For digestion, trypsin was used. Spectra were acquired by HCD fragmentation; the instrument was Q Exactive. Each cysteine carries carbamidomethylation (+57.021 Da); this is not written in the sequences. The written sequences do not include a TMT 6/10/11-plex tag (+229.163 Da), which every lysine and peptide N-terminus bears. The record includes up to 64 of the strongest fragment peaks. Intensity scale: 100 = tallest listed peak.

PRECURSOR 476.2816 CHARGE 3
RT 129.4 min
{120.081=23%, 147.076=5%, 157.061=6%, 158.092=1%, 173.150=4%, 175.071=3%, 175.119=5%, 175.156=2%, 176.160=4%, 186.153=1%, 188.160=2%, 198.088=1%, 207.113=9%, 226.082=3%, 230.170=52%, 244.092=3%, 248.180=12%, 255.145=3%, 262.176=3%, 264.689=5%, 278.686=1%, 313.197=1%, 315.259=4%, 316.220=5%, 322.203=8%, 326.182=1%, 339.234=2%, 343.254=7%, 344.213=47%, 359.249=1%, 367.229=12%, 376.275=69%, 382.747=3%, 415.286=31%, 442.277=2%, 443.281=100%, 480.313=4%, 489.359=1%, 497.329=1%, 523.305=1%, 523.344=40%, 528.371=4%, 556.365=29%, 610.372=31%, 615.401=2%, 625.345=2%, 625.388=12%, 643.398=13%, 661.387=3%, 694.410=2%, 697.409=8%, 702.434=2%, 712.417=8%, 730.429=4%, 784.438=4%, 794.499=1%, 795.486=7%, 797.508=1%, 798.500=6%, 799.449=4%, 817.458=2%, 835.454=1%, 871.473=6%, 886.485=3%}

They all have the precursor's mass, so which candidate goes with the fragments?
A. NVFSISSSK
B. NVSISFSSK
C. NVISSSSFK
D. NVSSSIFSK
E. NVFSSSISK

Answer: C
b and y ions that find a matching peak: 3 for A, 7 for B, 13 for C, 5 for D and 3 for E.

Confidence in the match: firm, 99%
Explained peaks:
- b2, 443.281
- y1, 376.275
- intact tag, 230.170
- b1, 344.213
- y2, 523.344
- a2, 415.286
- y3, 610.372
- b3, 556.365
- immonium F, 120.081
- b4, 643.398
- b4-H2O, 625.388
- y4, 697.409
- b5-H2O, 712.417
- y6, 871.473
- int SS-H2O, 157.061
- a1, 316.220
- int SS-CO, 147.076
- b5, 730.429
- b6-H2O, 799.449
- y5, 784.438
- a3, 528.371
- int SS, 175.071
- y2²⁺, 262.176
- b7-H2O, 886.485
- a4, 615.401
- a5, 702.434
- b6, 817.458
- y1-NH3, 359.249